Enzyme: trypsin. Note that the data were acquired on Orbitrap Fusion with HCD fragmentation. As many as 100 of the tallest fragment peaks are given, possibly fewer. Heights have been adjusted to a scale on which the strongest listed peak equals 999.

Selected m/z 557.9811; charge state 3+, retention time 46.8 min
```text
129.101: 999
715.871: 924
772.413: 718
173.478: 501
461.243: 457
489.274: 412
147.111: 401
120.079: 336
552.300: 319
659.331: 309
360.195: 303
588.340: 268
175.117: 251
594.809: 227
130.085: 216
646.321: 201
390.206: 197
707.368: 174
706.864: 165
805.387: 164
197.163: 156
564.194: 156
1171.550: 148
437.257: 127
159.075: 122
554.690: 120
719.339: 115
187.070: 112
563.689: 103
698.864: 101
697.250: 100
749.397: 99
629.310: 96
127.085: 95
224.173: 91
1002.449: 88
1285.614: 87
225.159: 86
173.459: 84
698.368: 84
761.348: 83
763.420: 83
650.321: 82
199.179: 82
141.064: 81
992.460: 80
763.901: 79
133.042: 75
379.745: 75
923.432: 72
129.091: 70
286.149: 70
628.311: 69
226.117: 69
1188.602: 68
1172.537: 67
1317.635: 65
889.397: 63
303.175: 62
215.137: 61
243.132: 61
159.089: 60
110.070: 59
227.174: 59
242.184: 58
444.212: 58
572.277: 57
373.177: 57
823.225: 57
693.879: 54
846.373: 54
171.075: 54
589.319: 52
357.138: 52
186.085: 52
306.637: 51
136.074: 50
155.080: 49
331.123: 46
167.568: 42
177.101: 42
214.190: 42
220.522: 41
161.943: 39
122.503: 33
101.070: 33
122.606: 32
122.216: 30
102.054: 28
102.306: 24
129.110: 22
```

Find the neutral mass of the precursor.
The value is 1670.921 Da, the product of (m/z − 1.00728) and 3.

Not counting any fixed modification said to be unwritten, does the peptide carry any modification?
No, nothing to report.

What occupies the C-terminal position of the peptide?
Lysine [K].

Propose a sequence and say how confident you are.
KLLEGEEDRLATGIK
Chance of being right: 99%

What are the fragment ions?
102.054 [E immonium]; 129.101 [y1-H2O]; 130.085 [y1-NH3]; 147.111 [y1]; 214.190 [a2]; 224.173 [b2-H2O]; 225.159 [b2-NH3]; 242.184 [b2]; 379.745 [y7++]; 437.257 [y8++]; 552.300 [precursor-NH3+++]; 594.809 [y11++]; 650.321 [y12-H2O++]; 659.331 [y12++]; 706.864 [b13++]; 707.368 [b13++ M+1]; 715.871 [y13++]; 763.901 [y14-NH3++]; 772.413 [y14++]; 1188.602 [y11]

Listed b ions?
b2 and b13.

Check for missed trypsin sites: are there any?
Uncut after K1 and R9; total 2.

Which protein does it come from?
Keratin, type II cytoskeletal 8 (H4Q32_015947, A0ABQ8LGT7), residues 472 to 486; number of other genes with the same peptide: 1.